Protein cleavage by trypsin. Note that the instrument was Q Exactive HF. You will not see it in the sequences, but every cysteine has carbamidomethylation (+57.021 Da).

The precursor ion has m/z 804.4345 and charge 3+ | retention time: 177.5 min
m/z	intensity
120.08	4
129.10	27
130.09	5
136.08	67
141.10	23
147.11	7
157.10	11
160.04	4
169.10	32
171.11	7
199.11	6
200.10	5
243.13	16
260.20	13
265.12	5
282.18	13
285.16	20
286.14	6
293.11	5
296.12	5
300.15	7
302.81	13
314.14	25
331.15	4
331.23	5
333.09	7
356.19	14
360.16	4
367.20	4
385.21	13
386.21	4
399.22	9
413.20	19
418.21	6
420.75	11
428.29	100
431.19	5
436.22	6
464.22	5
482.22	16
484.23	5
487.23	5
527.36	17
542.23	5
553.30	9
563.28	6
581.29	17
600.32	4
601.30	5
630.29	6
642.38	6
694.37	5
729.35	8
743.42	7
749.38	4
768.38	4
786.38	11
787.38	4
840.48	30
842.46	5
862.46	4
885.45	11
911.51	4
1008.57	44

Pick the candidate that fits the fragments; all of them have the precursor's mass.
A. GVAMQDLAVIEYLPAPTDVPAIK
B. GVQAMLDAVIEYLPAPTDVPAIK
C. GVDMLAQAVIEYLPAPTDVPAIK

GVQAMLDAVIEYLPAPTDVPAIK, choice B. Totals of matched b and y ions: 15 for A, 18 for B and 14 for C.

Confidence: 0.99
Assigned peaks:
y1: 147.11
y2: 260.20
y3: 331.23
y4: 428.29
y5: 527.36
y6: 642.38
y7: 743.42
y8: 840.48
y8²⁺: 420.75
y9: 911.51
y10: 1008.57
b2: 157.10
b3: 285.16
b4: 356.19
b5: 487.23
b6: 600.32
b8: 786.38
b9: 885.45
y1-NH3: 130.09
b8-H2O: 768.38
a2: 129.10
PA-CO internal: 141.10
PA internal: 169.10
AV internal: 171.11
PT internal: 199.11
QA internal: 200.10
IE internal: 243.13
EY-CO internal: 265.12
LPA internal: 282.18
DAV internal: 286.14
EY internal: 293.11
PTD-H2O internal: 296.12
LDA internal: 300.15
PTD internal: 314.14
QAM internal: 331.15
MLD internal: 360.16
PAPT internal: 367.20
LDAV internal: 399.22
PTDV internal: 413.20
AMLD internal: 431.19
PAPTD internal: 482.22
PAPTDV internal: 581.29
imm Y: 136.08